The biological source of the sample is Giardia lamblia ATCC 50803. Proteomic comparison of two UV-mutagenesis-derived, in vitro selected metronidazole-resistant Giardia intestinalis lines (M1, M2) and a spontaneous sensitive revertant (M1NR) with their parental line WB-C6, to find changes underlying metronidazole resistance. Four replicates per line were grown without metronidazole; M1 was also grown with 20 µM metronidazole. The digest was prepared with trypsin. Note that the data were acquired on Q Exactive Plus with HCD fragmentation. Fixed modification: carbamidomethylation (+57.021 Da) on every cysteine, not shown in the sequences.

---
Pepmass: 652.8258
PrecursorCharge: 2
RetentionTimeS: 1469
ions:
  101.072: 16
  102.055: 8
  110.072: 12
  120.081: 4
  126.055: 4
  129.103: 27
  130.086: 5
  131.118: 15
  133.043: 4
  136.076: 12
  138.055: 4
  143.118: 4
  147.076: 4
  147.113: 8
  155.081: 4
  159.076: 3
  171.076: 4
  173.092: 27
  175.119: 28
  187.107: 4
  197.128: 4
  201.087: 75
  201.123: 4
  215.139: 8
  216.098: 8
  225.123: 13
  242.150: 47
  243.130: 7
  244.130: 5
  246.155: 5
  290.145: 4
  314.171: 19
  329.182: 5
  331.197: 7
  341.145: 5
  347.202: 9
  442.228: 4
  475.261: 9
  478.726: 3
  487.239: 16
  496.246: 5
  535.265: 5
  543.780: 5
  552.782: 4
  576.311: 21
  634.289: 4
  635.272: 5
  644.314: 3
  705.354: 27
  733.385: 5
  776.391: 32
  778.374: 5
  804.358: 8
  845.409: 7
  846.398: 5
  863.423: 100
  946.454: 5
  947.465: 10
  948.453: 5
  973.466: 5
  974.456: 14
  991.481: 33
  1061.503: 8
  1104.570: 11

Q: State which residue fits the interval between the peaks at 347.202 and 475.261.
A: Gap: 128.059 | Match: glutamine (Q) | Residue mass: 128.059

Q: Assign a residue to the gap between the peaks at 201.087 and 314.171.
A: The interval measures 113.084 and matches leucine or isoleucine (L/I), residue mass 113.084.

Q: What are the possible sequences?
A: AELQSAETQTAR
How sure: 0.99

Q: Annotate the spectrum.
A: y1 (175.119), y2 (246.155), y3 (347.202), y4 (475.261), y5 (576.311), y6 (705.354), y7 (776.391), y8 (863.423), y9 (991.481), y9²⁺ (496.246), y10 (1104.570), y10²⁺ (552.782), b2 (201.087), b3 (314.171), b4 (442.228), y8-H2O (845.409), y8-NH3 (846.398), y9-H2O (973.466), y9-NH3 (974.456), y9-H2O²⁺ (487.239), y10-H2O²⁺ (543.780), a2 (173.092), precursor-NH3²⁺ (644.314), int. SA (159.076), int. QS (216.098), int. LQ (242.150), int. LQS (329.182), immonium Q (101.072), immonium E (102.055)

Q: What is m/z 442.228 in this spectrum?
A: Ion: b4. m/z: 442.228. Corresponds to the first 4 residues (AELQ), charge 1+.